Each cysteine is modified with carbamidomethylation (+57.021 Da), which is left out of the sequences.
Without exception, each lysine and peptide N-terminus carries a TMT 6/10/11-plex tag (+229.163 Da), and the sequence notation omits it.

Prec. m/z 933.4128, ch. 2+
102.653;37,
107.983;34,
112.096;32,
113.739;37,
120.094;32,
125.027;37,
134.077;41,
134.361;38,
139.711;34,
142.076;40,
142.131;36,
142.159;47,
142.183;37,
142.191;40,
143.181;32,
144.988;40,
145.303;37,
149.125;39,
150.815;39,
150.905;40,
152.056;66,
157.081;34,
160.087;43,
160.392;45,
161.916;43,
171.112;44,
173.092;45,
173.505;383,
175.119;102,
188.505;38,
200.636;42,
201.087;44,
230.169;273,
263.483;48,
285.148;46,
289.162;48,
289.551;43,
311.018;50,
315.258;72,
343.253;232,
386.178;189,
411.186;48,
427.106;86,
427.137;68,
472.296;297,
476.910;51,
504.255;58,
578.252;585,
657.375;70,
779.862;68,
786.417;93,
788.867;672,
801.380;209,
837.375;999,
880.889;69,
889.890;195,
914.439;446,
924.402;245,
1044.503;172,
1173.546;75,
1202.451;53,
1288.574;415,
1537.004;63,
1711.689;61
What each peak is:
| m/z | ion |
|---|---|
| 578.252 | y5 |
| 343.253 | b1 +L |
| 472.296 | b2 +E |
| 657.375 | b4 +GQ |
| 786.417 | b5 +E |
| 1044.503 | b7 +EE |
| 1173.546 | b8 +E |
| 1288.574 | b9 +D |
| 779.862 | b11++ +NR |
| 837.375 | b12++ +D |
| 880.889 | b13++ +S |
| 315.258 | a1 |
| 924.402 | p-H2O++ |
| 386.178 | int DNR |
| 230.169 | whole tag |
Match: LEGQEEEEDNRDSS, probability 0.99
Modifications: only the fixed ones; Elemental formula: C70[13C]4H117N20[15N]O35; Share of listed intensity explained: 50%; Bond coverage: 10 of 13; Protein: Chromogranin-A (CHGA, P10645); Protein positions: 358-371; Protein's organism: Homo sapiens; Observed mass: 1864.811 Da; Cleavage: one end was not made by the enzyme; Stretches of unproven order: G3-Q4, N10-R11

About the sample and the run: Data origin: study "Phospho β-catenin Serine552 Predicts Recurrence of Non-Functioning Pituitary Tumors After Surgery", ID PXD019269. Sample from Homo sapiens. Recorded for this sample: material: pituitary tumour tissue; clinical group: non-functioning pituitary tumour; extract: TiO2 phosphopeptide enrichment; tmt channels: non-invasive/non-recurrent (126), invasive (127, 129), recurrent (130); fraction: bRPLC fraction 1. Cleavage enzyme: trypsin. The fragmentation method was HCD, and the measurements were made on LTQ Orbitrap.